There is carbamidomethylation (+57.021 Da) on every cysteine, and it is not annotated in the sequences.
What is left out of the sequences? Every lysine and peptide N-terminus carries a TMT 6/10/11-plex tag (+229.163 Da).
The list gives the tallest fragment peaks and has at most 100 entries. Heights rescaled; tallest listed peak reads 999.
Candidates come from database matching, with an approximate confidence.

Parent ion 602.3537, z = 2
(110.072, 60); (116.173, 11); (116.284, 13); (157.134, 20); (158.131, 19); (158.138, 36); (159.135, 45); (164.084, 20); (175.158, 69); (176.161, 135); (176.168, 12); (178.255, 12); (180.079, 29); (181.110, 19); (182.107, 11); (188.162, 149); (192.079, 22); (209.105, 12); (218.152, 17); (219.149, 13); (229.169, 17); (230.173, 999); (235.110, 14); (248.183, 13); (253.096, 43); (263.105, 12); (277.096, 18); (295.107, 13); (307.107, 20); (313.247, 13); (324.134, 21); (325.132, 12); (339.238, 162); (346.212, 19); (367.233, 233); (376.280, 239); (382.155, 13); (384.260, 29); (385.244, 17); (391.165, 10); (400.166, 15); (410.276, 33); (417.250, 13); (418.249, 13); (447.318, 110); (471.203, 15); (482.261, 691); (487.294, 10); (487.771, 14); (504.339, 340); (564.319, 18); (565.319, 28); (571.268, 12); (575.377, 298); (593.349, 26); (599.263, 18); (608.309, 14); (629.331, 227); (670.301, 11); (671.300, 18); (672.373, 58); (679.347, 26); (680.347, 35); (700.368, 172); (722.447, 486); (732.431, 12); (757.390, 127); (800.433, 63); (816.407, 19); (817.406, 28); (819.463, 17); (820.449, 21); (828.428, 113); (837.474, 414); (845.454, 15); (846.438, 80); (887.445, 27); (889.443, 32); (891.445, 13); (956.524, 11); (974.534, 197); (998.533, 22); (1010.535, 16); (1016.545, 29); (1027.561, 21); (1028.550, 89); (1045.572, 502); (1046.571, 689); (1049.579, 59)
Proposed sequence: HDFAGAK
Confidence: 0.99
PTMs: only the fixed ones | Molecular formula: C49[13C]8H88N12[15N]2O14 | Theoretical neutral mass: 1202.6814 Da | Precursor mass error: +9.5 ppm | Share of listed intensity explained: 61% | Bonds covered: 6 of 6 | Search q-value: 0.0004 | Protein match: 3-chloro-4-hydroxyphenylacetate reductive dehalogenase (cprA, P81594) | Residues: 63-69
Fragment ions:
- 376.280: y1
- 447.318: y2
- 504.339: y3
- 575.377: y4
- 722.447: y5
- 837.474: y6
- 367.233: b1
- 482.261: b2
- 629.331: b3
- 700.368: b4
- 757.390: b5
- 828.428: b6
- 819.463: y6-H2O
- 820.449: y6-NH3
- 339.238: a1
- 672.373: a4
- 800.433: a6
- 593.349: prec-H2O++
- 235.110: internal DF-CO
- 263.105: internal DF
- 391.165: internal DFAG
- 110.072: imm(H)
- 230.173: whole tag

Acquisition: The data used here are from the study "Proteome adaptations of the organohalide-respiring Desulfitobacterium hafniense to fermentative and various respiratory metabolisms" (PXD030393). The sample was prepared from Desulfitobacterium hafniense DCB-2. Sample details: strain: DCB-2; material: cells; extract: OFF-Gel peptide fraction; fraction: 09. Protein digestion was performed with trypsin. Mass spectrometer: Orbitrap Fusion Lumos. Fragmentation method: HCD.